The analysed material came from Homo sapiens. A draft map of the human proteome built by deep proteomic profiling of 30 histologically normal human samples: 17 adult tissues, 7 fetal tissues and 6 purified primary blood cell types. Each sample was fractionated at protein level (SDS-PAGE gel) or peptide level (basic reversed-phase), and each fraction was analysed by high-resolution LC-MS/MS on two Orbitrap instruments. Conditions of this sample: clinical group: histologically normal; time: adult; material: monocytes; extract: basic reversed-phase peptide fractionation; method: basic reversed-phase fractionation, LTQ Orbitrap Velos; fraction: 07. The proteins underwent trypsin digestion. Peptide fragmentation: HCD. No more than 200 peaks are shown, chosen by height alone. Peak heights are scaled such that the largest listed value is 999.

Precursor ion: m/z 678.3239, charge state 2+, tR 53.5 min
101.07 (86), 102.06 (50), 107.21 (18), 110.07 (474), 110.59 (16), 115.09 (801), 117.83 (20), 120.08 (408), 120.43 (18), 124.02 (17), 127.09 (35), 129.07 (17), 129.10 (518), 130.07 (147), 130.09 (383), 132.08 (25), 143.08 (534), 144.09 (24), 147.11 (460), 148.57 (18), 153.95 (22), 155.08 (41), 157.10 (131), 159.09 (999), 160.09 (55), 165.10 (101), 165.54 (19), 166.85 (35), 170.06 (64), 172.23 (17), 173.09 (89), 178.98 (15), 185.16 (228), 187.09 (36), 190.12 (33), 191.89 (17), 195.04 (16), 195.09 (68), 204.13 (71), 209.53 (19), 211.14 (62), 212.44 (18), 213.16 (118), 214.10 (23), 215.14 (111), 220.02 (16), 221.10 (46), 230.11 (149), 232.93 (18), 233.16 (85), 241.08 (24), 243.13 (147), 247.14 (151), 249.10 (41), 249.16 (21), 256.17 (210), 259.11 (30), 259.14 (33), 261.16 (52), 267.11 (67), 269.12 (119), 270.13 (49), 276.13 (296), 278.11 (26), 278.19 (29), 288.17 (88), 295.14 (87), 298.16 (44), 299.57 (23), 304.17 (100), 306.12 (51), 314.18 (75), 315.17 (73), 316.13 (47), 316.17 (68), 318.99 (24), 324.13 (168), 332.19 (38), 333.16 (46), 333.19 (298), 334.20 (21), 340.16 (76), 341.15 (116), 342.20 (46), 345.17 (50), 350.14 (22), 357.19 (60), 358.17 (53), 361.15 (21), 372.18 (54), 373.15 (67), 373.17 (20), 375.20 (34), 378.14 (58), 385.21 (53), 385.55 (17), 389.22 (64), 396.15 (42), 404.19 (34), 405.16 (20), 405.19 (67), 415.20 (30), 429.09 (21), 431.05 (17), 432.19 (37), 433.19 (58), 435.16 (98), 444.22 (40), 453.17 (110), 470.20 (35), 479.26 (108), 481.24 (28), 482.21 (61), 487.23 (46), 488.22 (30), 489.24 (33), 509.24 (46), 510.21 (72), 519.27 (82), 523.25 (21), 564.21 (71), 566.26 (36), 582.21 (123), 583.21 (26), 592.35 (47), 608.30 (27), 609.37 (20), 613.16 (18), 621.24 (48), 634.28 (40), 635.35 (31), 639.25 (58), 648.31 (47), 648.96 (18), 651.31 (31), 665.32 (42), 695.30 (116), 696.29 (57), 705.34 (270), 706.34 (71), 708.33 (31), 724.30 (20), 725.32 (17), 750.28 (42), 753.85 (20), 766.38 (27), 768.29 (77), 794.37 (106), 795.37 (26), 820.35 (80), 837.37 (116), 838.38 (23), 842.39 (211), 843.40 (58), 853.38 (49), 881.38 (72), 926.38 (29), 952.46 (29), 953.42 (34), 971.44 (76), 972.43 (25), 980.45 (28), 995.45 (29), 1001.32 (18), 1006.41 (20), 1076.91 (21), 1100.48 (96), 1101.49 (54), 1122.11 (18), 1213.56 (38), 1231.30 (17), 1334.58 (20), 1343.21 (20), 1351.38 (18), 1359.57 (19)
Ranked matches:
1. (carb)-VLEEHGEWWK - confident
Monoisotopic mass: 1354.6306 Da; Bonds covered: 9 of 9; Source protein: Tyrosine-protein kinase Lyn (LYN, P07948); Position in protein: 92-101; Organism: Homo sapiens; Observed mass: 1354.633 Da
Labelled peaks:
  159.09 W immonium
  115.09 a(1)
  143.08 b(1)
  129.10 y(1)-H2O
  110.07 H immonium
  147.11 y(1)
  130.09 y(1)-NH3
  333.19 y(2)
  705.34 y(5)
  842.39 y(6)
  256.17 b(2)
  324.13 internal EHG
  243.13 internal LE
  837.37 b(7)
  215.14 internal LE-CO
  453.17 internal EEHG
  1100.48 y(8)
  519.27 y(3)
  971.44 y(7)
  510.21 internal HGEW
  706.34 y(5) 13C
  316.17 y(2)-NH3
  195.09 internal HG
  267.11 internal EH
  373.15 internal GEW
  378.14 internal EEH-H2O
  843.40 y(6) 13C
  160.09 W immonium 13C
  1101.49 y(8) 13C
  372.18 internal LEE
  385.21 b(3)
  306.12 internal EHG-H2O
  102.06 E immonium
  345.17 internal WW-CO
  648.31 y(4)
  316.13 internal EW
  509.24 internal LEEH
  396.15 internal EEH
  249.10 internal EH-H2O
  1213.56 y(9)
  953.42 y(7)-H2O
  708.33 b(6)
  651.31 b(5)
  972.43 y(7) 13C
  144.09 b(1) 13C
  838.38 b(7) 13C
  334.20 y(2) 13C
  373.17 internal WW